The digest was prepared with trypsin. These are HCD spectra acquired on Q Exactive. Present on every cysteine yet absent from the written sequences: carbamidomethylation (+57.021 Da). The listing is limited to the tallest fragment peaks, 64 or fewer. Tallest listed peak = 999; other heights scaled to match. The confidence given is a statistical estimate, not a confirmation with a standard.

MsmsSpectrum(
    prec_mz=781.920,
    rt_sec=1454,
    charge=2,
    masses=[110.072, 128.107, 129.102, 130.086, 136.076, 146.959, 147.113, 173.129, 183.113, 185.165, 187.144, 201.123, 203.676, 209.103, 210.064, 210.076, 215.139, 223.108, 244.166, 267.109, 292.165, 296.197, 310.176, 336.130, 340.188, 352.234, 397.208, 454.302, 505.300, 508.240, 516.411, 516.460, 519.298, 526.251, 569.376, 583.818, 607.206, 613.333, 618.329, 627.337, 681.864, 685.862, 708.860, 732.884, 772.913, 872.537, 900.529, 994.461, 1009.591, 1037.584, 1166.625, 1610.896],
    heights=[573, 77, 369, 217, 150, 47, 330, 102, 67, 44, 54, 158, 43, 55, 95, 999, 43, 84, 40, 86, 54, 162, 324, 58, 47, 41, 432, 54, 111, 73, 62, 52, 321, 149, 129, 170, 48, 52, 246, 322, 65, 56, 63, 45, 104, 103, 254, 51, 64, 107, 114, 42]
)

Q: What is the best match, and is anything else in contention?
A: VTIVRPYAHESYK
Posterior probability: 99%

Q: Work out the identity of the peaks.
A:
H immonium: 110.072
y1-H2O: 129.102
y1-NH3: 130.086
Y immonium: 136.076
y1: 147.113
a2: 173.129
b2-H2O: 183.113
internal-TI-CO: 187.144
b2: 201.123
internal-AH: 209.103
internal-TI: 215.139
internal-HE: 267.109
y2-H2O: 292.165
b3-H2O: 296.197
y2: 310.176
y3: 397.208
y4-H2O: 508.240
b9++: 519.298
y4: 526.251
b5: 569.376
b10++: 583.818
b11-H2O++: 618.329
b11++: 627.337
y11++: 681.864
b12++: 708.860
precursor-H2O++: 772.913
a8: 872.537
b8: 900.529
y8: 994.461
a9: 1009.591
b9: 1037.584
b10: 1166.625

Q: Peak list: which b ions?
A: b2, b5, b8, b9, b10, b11 and b12.

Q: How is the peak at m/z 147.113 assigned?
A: Ion y1 is the peak at m/z 147.113: the last residue (K), charge 1+.

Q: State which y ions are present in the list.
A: y1, y2, y3, y4, y8 and y11.

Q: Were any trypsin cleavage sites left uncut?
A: No missed cleavages.